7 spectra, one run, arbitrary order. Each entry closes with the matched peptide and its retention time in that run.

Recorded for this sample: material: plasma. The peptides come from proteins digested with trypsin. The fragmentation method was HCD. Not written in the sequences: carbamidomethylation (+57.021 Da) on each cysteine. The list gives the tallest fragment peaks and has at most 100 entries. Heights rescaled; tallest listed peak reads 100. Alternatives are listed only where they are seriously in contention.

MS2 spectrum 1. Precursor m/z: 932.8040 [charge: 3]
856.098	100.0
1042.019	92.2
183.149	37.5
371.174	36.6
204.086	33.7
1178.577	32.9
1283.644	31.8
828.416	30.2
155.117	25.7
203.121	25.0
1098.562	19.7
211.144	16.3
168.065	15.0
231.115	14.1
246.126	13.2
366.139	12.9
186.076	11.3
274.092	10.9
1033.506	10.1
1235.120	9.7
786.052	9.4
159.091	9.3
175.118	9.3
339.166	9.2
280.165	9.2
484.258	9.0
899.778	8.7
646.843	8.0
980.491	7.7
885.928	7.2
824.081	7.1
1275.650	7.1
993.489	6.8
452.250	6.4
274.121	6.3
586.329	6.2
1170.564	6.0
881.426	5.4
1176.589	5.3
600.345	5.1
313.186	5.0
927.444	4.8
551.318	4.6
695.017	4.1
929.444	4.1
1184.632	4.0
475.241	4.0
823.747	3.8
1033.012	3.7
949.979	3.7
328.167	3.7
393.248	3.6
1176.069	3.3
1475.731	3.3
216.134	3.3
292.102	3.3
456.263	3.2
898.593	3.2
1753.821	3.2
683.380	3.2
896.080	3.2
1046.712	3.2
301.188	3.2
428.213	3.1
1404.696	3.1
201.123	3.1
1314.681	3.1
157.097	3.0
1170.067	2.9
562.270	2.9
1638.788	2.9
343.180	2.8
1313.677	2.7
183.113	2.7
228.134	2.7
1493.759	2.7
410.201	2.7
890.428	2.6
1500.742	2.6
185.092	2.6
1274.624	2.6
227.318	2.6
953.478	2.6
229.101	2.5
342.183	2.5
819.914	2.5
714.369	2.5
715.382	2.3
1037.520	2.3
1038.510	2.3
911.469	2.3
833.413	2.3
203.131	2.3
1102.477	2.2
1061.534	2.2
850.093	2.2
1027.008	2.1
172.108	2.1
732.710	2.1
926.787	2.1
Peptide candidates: {"VMPICLPSKDYAEVGRVGYVSGWGR": 0.99}
What each peak is:
mz,ion
157.10,int(VG)
159.09,imm W
175.12,y1
183.15,int(PI-CO)
185.09,int(PS)
203.12,a2
211.14,int(PI)
216.13,int(SK)
229.10,int(MP)
231.12,b2
246.13,int(IC-CO)
274.12,int(IC)
313.19,int(PSK)
328.17,b3
342.18,int(MPI)
371.17,int(PIC)
428.21,int(PSKD)
475.24,y4
484.26,int(PICL)
562.27,y5
646.84,y12 2+
714.37,b6
823.75,y22 3+
824.08,y22 3+ isotope
828.42,y15 2+
856.10,y23 3+
881.43,y8
885.93,y16 2+
899.78,y24 3+
949.98,y17 2+
980.49,y9
993.49,y18 2+
1033.01,y19-H2O 2+
1033.51,y19-NH3 2+
1042.02,y19 2+
1098.56,y20 2+
1170.07,y21-NH3 2+
1170.56,y21-NH3 2+ isotope
1176.59,y11-NH3
1178.58,y21 2+
1235.12,y22 2+
1274.62,b23-NH3 2+
1275.65,y12-NH3
1283.64,y23 2+
1404.70,y13-NH3
1475.73,y14-NH3
1638.79,y15-NH3
1753.82,y16-NH3
tR = 35.5 min

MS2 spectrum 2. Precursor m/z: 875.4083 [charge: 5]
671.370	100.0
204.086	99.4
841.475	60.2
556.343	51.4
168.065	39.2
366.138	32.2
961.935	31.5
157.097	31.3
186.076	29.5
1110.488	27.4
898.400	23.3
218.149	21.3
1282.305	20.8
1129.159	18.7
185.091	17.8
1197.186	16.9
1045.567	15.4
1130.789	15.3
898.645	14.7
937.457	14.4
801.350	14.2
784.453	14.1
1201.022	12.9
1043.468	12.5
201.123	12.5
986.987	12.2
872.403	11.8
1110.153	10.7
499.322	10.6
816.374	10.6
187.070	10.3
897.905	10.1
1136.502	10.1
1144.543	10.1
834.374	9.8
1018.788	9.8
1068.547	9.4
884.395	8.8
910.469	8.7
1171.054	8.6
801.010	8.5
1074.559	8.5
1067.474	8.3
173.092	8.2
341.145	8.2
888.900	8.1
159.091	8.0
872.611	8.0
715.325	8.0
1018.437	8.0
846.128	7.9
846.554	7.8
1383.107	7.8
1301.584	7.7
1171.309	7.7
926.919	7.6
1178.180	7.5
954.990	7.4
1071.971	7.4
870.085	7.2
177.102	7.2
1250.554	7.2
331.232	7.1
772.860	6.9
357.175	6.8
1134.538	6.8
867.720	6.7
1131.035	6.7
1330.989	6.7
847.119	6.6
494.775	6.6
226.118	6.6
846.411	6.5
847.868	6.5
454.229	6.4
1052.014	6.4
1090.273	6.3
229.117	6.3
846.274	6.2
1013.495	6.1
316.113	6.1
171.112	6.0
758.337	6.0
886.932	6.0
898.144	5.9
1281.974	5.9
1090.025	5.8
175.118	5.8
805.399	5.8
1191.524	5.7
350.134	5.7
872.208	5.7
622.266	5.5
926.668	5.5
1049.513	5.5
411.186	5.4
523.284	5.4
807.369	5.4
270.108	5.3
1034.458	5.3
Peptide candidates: {"SPPEISHGVVAHMSDSYQYGEEVTYKCFEGFGIDGPAIAK": 0.99}
What each peak is:
mz,ion
157.10,a2
171.11,int(VA)
185.09,b2
187.07,int(GE)
201.12,y2-NH3
218.15,y2
226.12,int(GPA)
229.12,int(EV)
270.11,int(DGP)
316.11,int(GEE)
331.23,y3
341.15,int(DGPA)
350.13,int(YGE)
411.19,b4
494.78,y10 2+
499.32,y5
523.28,y11 2+
556.34,y6
671.37,y7
772.86,b15 2+
784.45,y8
801.01,b22 3+
801.35,b22 3+ isotope
807.37,b16-H2O 2+
816.37,b16 2+
841.48,y9
867.72,b24 3+
886.93,y16 2+
888.90,b17-H2O 2+
897.91,b17 2+
937.46,y17 2+
961.94,b18 2+
986.99,y18 2+
1034.46,b19-H2O 2+
1043.47,b19 2+
1045.57,y11
1071.97,b20 2+
1074.56,b11
1110.15,b29 3+
1110.49,b29 3+ isotope
1129.16,b30 3+
1136.50,b21 2+
1144.54,y21 2+
1178.18,b31 3+
1197.19,b32 3+
1201.02,b22 2+
1250.55,b23 2+
tR = 37.7 min

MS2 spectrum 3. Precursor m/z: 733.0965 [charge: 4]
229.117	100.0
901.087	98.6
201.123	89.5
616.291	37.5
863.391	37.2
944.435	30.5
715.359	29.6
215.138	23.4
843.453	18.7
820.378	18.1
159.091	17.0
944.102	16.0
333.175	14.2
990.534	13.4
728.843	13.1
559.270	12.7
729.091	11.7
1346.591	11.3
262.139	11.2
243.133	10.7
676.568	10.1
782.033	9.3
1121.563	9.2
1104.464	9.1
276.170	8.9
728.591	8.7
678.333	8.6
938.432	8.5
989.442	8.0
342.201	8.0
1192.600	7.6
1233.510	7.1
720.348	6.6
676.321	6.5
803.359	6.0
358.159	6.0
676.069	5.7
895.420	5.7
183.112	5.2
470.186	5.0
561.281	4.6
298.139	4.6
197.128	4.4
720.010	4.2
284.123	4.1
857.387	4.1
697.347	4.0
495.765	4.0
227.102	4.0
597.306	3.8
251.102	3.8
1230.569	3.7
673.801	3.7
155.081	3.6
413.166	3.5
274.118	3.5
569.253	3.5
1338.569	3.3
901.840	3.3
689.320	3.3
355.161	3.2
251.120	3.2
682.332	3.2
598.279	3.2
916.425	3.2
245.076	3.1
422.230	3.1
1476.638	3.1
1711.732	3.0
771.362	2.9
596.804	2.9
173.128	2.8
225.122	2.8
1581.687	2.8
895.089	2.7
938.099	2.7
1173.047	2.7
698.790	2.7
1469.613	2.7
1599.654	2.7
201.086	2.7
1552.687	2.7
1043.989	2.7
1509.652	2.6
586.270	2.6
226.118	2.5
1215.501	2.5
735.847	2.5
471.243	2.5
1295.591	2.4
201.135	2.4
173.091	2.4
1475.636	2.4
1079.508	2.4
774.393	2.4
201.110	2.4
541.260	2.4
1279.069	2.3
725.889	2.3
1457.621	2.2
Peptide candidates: {"VELEDWNGRTSTADYAMFKVGPEADK": 0.99}
What each peak is:
mz,ion
155.08,int(GP)
159.09,imm W
173.09,int(TA)
201.09,int(EA)
201.12,a2
215.14,int(EL-CO)
225.12,int(EL-H2O)
227.10,int(PE)
229.12,b2
243.13,int(EL)
245.08,int(ED)
262.14,y2
276.17,int(FK)
284.12,int(GPE)
298.14,int(PEA)
333.18,y3
342.20,b3
355.16,int(GPEA)
358.16,int(LED)
413.17,int(PEAD)
422.23,y8 2+
471.24,b4
495.77,y9 2+
541.26,y5-H2O
559.27,y5
561.28,y10 2+
586.27,b5
596.80,y11 2+
597.31,y11 2+ isotope
598.28,y6-H2O
616.29,y6
676.07,y24 4+
676.32,y24 4+ isotope
676.57,y24 4+ 2nd isotope
678.33,y12 2+
697.35,y7-H2O
715.36,y7
720.01,y20 3+
720.35,y20 3+ isotope
728.59,parent-H2O 4+
728.84,parent-NH3 4+
729.09,parent-NH3 4+ isotope
735.85,y13 2+
771.36,y14 2+
782.03,y21 3+
820.38,y22 3+
843.45,y8
863.39,y23 3+
901.09,y24 3+
944.10,y25 3+
944.44,y25 3+ isotope
1079.51,y20 2+
1121.56,y10
1192.60,y11
tR = 33.4 min

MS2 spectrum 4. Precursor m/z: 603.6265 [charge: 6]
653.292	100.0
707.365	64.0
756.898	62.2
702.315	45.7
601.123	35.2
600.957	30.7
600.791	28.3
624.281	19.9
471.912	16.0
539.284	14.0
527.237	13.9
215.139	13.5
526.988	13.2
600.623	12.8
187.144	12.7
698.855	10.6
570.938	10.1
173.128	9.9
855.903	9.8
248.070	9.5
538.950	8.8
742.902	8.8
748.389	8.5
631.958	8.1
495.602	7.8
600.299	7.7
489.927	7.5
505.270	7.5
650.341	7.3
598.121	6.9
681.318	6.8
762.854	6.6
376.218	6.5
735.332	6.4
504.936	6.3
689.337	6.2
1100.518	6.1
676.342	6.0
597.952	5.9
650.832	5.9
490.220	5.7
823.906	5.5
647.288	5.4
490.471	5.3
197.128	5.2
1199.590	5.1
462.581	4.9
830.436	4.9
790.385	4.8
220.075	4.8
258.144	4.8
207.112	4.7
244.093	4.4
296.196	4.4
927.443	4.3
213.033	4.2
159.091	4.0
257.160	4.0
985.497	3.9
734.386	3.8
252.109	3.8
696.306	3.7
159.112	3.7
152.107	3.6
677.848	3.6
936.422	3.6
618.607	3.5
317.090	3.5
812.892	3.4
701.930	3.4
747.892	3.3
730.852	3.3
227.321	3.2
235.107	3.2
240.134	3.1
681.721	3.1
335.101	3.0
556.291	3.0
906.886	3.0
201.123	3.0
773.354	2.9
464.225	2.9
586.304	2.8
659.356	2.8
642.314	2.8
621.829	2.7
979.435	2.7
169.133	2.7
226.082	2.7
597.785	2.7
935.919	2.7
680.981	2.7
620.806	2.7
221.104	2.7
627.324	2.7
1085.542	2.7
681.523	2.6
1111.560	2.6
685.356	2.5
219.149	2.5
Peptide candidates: {"LTVDKSRWQQGNVFSCSVM[Oxidation]HEALHNHYTQK": 0.99}
What each peak is:
mz,ion
159.09,imm W
173.13,int(TV-CO)
187.14,a2
197.13,b2-H2O
201.12,int(TV)
207.11,int(FS-CO)
215.14,b2
220.08,int(SC-CO)
235.11,int(FS)
248.07,int(SC)
252.11,int(HN)
257.16,y2-H2O
258.14,y2-NH3
296.20,b3-H2O
317.09,int(SCS-H2O)
335.10,int(SCS)
376.22,y3
464.23,y7 2+
471.91,b12 3+
504.94,b13 3+
505.27,b13 3+ isotope
539.28,y4
570.94,y14 3+
600.62,parent-H2O 6+
600.79,parent-NH3 6+
600.96,parent-NH3 6+ isotope
601.12,parent-NH3 6+ 2nd isotope
620.81,y10 2+
621.83,b10 2+
624.28,y15 3+
650.34,b11 2+
653.29,y16 3+
676.34,y5
689.34,y11 2+
698.86,b12-NH3 2+
702.32,y17 3+
707.37,b12 2+
730.85,y12-CH4SO 2+
735.33,y18 3+
747.89,b13-H2O 2+
748.39,b13-NH3 2+
756.90,b13 2+
762.85,y12 2+
773.35,y19 3+
790.39,y6
823.91,y14-CH4SO 2+
830.44,b14 2+
855.90,y14 2+
927.44,y7
935.92,y15 2+
936.42,y15 2+ isotope
979.44,y16 2+
1111.56,y9
tR = 26.9 min

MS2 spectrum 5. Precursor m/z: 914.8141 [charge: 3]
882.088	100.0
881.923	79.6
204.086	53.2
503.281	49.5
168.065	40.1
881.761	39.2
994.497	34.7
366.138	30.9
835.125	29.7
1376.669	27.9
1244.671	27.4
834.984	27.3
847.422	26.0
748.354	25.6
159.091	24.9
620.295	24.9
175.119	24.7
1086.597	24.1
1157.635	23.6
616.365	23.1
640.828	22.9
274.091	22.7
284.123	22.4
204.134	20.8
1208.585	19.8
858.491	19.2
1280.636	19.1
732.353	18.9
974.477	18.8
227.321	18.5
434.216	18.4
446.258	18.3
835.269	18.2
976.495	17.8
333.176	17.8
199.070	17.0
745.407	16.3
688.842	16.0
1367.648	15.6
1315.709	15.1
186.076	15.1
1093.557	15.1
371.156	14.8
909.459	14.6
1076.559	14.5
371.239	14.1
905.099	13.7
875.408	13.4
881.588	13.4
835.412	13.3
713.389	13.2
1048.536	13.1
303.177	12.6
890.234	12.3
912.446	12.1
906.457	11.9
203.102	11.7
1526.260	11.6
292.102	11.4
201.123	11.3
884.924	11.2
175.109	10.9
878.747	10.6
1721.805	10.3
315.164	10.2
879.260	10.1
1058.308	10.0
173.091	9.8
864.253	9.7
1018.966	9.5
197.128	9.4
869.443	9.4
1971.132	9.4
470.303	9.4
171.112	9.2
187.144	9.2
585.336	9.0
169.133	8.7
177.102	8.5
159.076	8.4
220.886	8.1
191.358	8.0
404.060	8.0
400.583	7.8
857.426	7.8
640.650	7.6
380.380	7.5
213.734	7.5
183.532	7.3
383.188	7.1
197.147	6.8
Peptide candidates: {"ESMLKTTLTAFGFASADLIEIGLEGK": 0.99}
What each peak is:
mz,ion
199.07,b2-H2O
204.13,y2
315.16,y3-H2O
333.18,y3
446.26,y4
503.28,y5
616.37,y6
640.83,b12 2+
745.41,y7
858.49,y8
1076.56,b10
1086.60,y10
1157.64,y11
1244.67,y12
1315.71,y13
tR = 51.7 min

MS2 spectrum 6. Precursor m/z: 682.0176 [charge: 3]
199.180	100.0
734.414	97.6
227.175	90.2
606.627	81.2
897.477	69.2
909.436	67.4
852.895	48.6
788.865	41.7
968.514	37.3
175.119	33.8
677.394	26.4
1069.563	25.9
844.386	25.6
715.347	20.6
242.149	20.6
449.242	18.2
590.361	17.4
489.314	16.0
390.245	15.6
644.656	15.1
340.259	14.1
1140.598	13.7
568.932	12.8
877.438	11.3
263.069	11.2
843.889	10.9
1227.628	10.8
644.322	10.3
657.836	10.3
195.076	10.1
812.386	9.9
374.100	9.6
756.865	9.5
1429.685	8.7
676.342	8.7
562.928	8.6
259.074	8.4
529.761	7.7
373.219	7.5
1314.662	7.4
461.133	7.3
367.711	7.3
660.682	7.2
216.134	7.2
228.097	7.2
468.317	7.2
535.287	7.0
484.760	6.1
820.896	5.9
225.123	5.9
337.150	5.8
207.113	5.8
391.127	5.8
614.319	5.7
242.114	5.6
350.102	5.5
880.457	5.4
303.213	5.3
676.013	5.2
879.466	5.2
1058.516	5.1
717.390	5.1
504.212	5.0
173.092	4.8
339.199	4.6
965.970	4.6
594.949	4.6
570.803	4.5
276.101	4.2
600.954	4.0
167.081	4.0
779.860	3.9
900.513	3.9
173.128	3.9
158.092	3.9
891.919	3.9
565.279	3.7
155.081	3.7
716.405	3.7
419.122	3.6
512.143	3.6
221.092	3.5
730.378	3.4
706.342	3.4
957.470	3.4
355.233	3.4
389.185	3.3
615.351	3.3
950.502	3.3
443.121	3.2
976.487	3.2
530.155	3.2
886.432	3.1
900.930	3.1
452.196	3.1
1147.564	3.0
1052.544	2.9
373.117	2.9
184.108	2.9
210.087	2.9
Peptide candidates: {"LLLQM[Oxidation]DSSATAYGSTVSKR": 0.99}
What each peak is:
mz,ion
155.08,int(AT-H2O)
158.09,y1-NH3
173.09,int(AT)
175.12,y1
199.18,a2
216.13,int(SK)
221.09,int(YG)
227.18,b2
242.15,int(LQ)
263.07,int(M[Oxidation]D)
276.10,int(QM[Oxidation])
303.21,y2
339.20,y6 2+
340.26,b3
350.10,int(M[Oxidation]DS)
355.23,int(LLQ)
367.71,y7 2+
373.22,y3-NH3
389.19,int(LQM[Oxidation])
390.25,y3
391.13,int(QM[Oxidation]D)
449.24,y8 2+
468.32,b4
484.76,y9 2+
489.31,y4
504.21,int(LQM[Oxidation]D)
535.29,y10 2+
568.93,y16 3+
570.80,y11 2+
590.36,y5
606.63,y17 3+
614.32,y12 2+
615.35,b5
644.32,y18 3+
644.66,y18 3+ isotope
657.84,y13 2+
660.68,parent-CH4SO 3+
676.01,parent-H2O 3+
676.34,parent-NH3 3+
677.39,y6
706.34,y14-H2O 2+
715.35,y14 2+
716.41,y7-H2O
717.39,y7-NH3
730.38,b6
734.41,y7
756.87,y15-CH4SO 2+
779.86,y15-H2O 2+
788.87,y15 2+
820.90,y16-CH4SO 2+
843.89,y16-H2O 2+
844.39,y16-NH3 2+
852.90,y16 2+
877.44,y17-CH4SO 2+
879.47,y8-H2O
880.46,y8-NH3
886.43,b8-H2O
897.48,y8
900.93,y17-NH3 2+
909.44,y17 2+
950.50,y9-H2O
957.47,b9-H2O
965.97,y18 2+
968.51,y9
1052.54,y10-NH3
1058.52,b10-H2O
1069.56,y10
1140.60,y11
1147.56,b11
1227.63,y12
1314.66,y13
1429.69,y14
tR = 26.3 min

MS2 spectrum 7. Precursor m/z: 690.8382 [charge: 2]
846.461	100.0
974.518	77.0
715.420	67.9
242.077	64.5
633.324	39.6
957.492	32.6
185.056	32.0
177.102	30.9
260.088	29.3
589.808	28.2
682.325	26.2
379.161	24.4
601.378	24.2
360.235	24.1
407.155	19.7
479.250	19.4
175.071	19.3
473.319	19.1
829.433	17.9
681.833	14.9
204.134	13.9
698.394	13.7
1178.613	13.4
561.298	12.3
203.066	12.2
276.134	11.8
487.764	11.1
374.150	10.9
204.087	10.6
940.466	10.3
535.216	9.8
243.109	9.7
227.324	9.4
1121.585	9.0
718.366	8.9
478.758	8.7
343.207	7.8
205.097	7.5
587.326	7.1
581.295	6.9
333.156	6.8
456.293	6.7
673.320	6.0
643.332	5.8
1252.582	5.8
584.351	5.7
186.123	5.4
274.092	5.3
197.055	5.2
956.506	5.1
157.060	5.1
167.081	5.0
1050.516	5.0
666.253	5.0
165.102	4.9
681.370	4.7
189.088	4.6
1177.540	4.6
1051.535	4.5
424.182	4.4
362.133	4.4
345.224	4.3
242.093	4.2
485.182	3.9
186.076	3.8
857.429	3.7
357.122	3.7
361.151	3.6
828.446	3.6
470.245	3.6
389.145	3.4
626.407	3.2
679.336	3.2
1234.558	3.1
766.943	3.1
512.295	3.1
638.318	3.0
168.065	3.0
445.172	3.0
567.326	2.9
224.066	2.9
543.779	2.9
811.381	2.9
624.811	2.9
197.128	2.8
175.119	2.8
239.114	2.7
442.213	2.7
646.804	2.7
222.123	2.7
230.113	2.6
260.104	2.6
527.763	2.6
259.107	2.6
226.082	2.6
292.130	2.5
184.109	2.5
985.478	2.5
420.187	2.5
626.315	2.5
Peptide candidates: {"DSGFQMNQLRGK": 0.99}
What each peak is:
mz,ion
175.07,a2
177.10,int(GF-CO)
185.06,b2-H2O
186.12,y2-H2O
203.07,b2
204.13,y2
205.10,int(GF)
242.08,b3-H2O
243.11,int(NQ)
260.09,b3
260.10,int(QM)
276.13,int(FQ)
292.13,int(SGF)
333.16,int(GFQ)
343.21,y3-NH3
360.24,y3
374.15,int(QMN)
379.16,a4
389.15,b4-H2O
407.16,b4
420.19,int(SGFQ)
456.29,y4-NH3
473.32,y4
479.25,y8-NH3 2+
487.76,y8 2+
512.30,int(NQLR)
535.22,b5
561.30,y9 2+
581.30,y10-NH3 2+
584.35,y5-NH3
589.81,y10 2+
601.38,y5
624.81,y11-NH3 2+
633.32,y11 2+
666.25,b6
681.83,parent-H2O 2+
682.33,parent-NH3 2+
698.39,y6-NH3
715.42,y6
829.43,y7-NH3
846.46,y7
957.49,y8-NH3
974.52,y8
1121.59,y9
1177.54,b10
1178.61,y10
1234.56,b11
tR = 23.9 min